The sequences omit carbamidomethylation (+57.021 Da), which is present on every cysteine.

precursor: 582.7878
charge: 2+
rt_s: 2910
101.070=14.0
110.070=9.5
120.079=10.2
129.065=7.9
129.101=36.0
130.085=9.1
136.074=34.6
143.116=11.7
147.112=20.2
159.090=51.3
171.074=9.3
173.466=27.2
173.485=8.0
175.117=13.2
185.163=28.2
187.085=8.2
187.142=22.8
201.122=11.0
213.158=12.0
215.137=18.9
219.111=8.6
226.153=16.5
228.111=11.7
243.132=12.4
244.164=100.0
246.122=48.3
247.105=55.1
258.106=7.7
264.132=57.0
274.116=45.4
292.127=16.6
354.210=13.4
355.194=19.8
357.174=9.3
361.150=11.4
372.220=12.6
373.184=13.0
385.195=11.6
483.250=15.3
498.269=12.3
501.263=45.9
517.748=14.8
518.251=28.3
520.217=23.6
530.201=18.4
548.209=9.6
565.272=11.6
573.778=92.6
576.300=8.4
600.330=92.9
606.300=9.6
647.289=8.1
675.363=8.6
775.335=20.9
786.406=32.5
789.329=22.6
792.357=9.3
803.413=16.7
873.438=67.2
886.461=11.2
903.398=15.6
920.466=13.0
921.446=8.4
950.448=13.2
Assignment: QYSWVEQPK
Confidence in the match: 0.99
PTMs: none | Backbone bonds with an ion: 7 of 8 | Protein match: Synaptopodin-2 (H4Q32_005278, A0ABQ8N0C9) | Protein positions: 695-703 | Organism: Labeo rohita | Precursor neutral mass: 1163.561 Da | Order not fixed by the main ion series: Q1-Y2
Explained peaks: 101.07 [a1], 129.10 [y1-H2O], 130.09 [y1-NH3], 136.07 [Y immonium], 147.11 [y1], 159.09 [W immonium], 226.15 [y2-H2O], 244.16 [y2], 258.11 [internal EQ], 264.13 [a2], 274.12 [b2-H2O], 292.13 [b2], 354.21 [y3-H2O], 355.19 [y3-NH3], 357.17 [internal VEQ], 361.15 [b3-H2O], 372.22 [y3], 373.18 [internal SWV], 385.20 [y6-NH3²⁺], 483.25 [y4-H2O], 501.26 [y4], 548.21 [b4-NH3], 573.78 [prec-H2O²⁺], 600.33 [y5], 775.34 [b6-H2O], 786.41 [y6], 873.44 [y7], 903.40 [b7-H2O]

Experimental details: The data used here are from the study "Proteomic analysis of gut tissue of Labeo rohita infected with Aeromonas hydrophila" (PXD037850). Sample: Labeo rohita. Conditions of this sample: material: intestine tissue; treatment: vehicle (PBS injection); time: 48 hours post infection. The protease used was trypsin. These are HCD spectra acquired on Orbitrap Fusion.